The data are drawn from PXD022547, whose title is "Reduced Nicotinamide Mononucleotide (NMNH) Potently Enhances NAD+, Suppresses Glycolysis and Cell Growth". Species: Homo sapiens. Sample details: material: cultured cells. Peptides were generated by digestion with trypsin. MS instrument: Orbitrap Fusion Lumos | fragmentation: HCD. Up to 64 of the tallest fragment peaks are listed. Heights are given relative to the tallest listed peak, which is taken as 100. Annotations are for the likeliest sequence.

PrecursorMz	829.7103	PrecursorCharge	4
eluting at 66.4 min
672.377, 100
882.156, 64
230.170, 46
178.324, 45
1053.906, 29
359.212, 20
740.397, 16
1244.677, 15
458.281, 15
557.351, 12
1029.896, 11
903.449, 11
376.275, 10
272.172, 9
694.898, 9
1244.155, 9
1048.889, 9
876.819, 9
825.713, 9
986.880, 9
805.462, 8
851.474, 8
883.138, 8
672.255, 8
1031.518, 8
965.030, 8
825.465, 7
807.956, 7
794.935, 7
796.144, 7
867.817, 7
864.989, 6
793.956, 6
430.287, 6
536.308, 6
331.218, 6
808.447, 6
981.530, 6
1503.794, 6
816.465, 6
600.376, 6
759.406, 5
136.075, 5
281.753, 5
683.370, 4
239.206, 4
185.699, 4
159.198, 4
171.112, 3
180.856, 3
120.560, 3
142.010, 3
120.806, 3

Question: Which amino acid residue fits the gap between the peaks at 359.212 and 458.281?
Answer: That is a gap of 99.069, so it matches valine (V) (residue mass 99.068).

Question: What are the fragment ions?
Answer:
* 136.075 = Y immonium
* 230.170 = cleaved tag
* 331.218 = a1
* 359.212 = b1
* 376.275 = y1
* 430.287 = a2
* 458.281 = b2
* 536.308 = y2
* 557.351 = b3
* 672.377 = b4
* 683.370 = y3
* 694.898 = y7^2
* 740.397 = y4
* 759.406 = y8^2
* 794.935 = y9^2
* 807.956 = b10^2
* 825.465 = parent-NH3^4
* 825.713 = parent-NH3^4+i
* 851.474 = y10^2
* 882.156 = y16^3
* 903.449 = y5
* 965.030 = y12^2
* 1031.518 = y6

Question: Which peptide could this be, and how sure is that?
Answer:
  (+229.16)-EVVDPTK(+229.16)C(+57.02)NLLAEK(+229.16)QYGFC(+57.02)K(+229.16), 0.99